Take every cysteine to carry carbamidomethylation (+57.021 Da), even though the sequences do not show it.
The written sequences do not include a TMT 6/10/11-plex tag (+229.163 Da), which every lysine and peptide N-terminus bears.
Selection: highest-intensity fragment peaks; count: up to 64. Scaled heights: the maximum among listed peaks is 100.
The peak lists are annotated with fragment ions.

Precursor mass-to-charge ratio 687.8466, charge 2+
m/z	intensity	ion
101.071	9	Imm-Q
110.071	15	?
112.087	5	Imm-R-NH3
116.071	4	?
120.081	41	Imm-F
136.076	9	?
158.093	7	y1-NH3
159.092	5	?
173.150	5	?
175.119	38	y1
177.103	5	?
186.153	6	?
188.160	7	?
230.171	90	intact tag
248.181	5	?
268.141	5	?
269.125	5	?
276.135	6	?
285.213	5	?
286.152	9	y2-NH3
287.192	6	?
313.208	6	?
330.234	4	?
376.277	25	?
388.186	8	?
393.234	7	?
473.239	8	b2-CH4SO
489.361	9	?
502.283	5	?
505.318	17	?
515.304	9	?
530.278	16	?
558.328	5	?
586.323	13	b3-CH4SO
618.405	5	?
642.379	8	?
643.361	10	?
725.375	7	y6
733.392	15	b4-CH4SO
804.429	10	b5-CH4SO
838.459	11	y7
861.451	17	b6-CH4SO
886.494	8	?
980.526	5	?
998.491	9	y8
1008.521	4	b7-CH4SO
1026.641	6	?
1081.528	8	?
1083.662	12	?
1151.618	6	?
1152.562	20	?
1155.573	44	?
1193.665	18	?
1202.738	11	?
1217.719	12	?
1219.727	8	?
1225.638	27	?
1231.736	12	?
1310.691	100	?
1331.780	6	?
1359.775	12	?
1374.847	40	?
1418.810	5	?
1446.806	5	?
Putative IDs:
- M[Oxidation]CLFAGFQR, 0.90
PTMs: oxidation on M1
Molecular formula: C58[13C]4H96N15[15N]O15S2
Calculated monoisotopic mass: 1373.6787 Da
Intensity explained: 33%
Backbone bonds with an ion: 4 of 8
Protein: Heterogeneous nuclear ribonucleoprotein U (HNRNPU, Q00839)
Residues: 593-601
Protein's organism: Homo sapiens
Neutral mass: 1373.679 Da
Order taken from the database: F4-Q8

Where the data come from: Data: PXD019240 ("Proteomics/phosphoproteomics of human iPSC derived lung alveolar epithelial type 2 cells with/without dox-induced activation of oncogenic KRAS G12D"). Derived from Homo sapiens. The sample: strain: iPSC line with NKX2-1 GFP and SFTPC tdTomato reporters; material: iPSC-derived alveolar epithelial type 2 cells; genotype: doxycycline-inducible KRAS G12D in AAVS1; extract: whole proteome; tmt mix: doxycycline vs vehicle. Protease used: trypsin. MS/MS acquired on Q Exactive HF-X. Charge deconvolution was applied to those fragments whose charge was readable.